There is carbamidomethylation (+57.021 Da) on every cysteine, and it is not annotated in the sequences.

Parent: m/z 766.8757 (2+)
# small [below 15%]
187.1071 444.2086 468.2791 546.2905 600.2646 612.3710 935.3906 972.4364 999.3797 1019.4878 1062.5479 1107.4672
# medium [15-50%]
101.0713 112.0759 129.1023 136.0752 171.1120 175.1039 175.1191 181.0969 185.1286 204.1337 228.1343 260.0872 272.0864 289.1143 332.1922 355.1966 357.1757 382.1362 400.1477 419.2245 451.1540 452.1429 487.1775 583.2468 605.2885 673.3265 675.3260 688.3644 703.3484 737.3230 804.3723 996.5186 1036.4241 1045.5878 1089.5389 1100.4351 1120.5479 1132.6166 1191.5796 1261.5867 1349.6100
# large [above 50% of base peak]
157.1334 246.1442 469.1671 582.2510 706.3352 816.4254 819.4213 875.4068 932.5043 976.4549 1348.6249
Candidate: AISGDLTAEEELER
Reliability: very strong, 99%
Modifications: none
Chemical formula: C63H105N17O27
Calculated monoisotopic mass: 1531.7366 Da
Bond coverage: 9 of 13
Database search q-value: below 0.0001
Measured neutral mass: 1531.737 Da
Order not fixed by the main ion series: A1-I2, G4-D5, E11-E13
Matched peaks:
a2 157.1334
y1 175.1191
b2 185.1286
int. SGD 260.0872
b5 444.2086
y4 546.2905
y5 675.3260
y6 804.3723
y7 875.4068
y8 976.4549
y9 1089.5389
y11 1261.5867
y12 1348.6249
Probable second peptide in the scan: IPSAVGYQPTLATDM[Oxidation]GTM[Oxidation]QER, 3+, precursor 766.70. Ions: b5 468.2791, b7 688.3644, y6 737.3230, b8 816.4254, y8 999.3797, y9 1100.4351

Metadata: Species sampled: Mus musculus. Sample conditions: genotype: wild type; material: skeletal muscle; extract: integral membrane fraction (carbonate-extracted); time: adult. Proteolytic enzyme: trypsin.